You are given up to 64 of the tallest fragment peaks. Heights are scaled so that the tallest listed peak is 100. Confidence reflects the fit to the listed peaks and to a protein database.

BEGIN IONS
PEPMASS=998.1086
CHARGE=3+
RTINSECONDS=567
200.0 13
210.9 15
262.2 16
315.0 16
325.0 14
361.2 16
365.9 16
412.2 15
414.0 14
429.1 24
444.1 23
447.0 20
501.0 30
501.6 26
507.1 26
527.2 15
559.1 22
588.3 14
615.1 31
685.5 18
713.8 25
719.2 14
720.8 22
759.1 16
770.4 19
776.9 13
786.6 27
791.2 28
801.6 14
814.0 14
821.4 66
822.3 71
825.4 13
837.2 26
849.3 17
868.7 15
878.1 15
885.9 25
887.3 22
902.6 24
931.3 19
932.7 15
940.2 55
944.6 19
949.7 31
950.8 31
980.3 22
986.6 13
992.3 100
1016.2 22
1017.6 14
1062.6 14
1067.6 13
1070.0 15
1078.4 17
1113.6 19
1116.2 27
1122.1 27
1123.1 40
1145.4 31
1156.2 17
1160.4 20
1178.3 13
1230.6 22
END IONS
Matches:
1. SSNASSSQSQEEKPTSQLNN[Deamidated]HQDASSSR	unlikely
2. SSN[Deamidated]ASSSQSQEEKPTSQLNNHQDASSSR	unlikely
3. SSNASSSQSQEEKPTSQLN[Deamidated]NHQDASSSR	unlikely
Observed mass: 2991.304 Da
Peak labels (first sequence):
262.2  y2
429.1  b5-H2O
447.0  b5
507.1  y5
822.3  y15 2+
885.9  y16 2+
887.3  y8
940.2  y26 3+ or b27 3+
950.8  y17 2+
992.3  prec-H2O 3+
1122.1  b21 2+

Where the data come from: Species in the dataset: Drosophila melanogaster and Homo sapiens. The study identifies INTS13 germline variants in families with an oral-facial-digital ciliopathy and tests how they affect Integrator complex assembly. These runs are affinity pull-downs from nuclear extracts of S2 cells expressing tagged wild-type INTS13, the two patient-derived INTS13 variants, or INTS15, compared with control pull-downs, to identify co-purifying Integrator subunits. The peptides result from digestion with trypsin. Instrument for these spectra: Orbitrap Fusion. The fragment scans are low resolution (about ±0.5 m/z).